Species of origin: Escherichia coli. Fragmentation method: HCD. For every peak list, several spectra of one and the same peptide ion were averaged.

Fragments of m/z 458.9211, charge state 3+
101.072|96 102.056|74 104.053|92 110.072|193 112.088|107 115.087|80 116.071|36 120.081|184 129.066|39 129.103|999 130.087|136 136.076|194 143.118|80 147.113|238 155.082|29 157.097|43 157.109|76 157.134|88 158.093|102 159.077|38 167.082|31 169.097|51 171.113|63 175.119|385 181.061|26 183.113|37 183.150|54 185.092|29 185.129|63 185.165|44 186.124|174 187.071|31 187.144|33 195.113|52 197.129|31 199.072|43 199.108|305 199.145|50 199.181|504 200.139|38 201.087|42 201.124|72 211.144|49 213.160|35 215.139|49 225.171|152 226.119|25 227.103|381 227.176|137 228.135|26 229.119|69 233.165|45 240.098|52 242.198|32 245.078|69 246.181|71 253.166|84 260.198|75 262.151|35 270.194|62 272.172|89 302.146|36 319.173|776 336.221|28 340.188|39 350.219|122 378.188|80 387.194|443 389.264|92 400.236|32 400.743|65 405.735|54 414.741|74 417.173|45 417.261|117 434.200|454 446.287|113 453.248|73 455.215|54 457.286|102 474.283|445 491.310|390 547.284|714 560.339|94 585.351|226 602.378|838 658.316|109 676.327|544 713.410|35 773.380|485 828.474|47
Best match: RLFGKPEIDGSR - secure, 99%
PTMs: none
Chemical formula: C60H99N19O18
Share of listed intensity explained: 61%
Protein match: Formate-dependent phosphoribosylglycinamide formyltransferase (purT, P33221)
Protein's organism: Escherichia coli
Residues whose order the peaks leave open: R1-L2
Fragment assignments: E immonium (102.056), R-NH3 immonium (112.088), F immonium (120.081), y1-H2O (157.109), y1-NH3 (158.093), y1 (175.119), GK internal (186.124), PE-CO internal (199.108), ID-CO internal (201.124), PE internal (227.103), ID internal (229.119), a2 (242.198), b2-NH3 (253.166), y2 (262.151), b2 (270.194), y3-NH3 (302.146), y3 (319.173), PEI internal (340.188), b6^2 (350.219), y7-H2O^2 (378.188), y7^2 (387.194), a3 (389.264), b3-NH3 (400.236), b7-H2O^2 (405.735), b7^2 (414.741), y4-NH3 (417.173), b3 (417.261), y4 (434.200), a4 (446.287), precursor-NH3^3 (453.248), PEID internal (455.215), b4 (474.283), y5 (547.284), b5-NH3 (585.351), b5 (602.378), y6-H2O (658.316), y6 (676.327), y7 (773.380), b7 (828.474)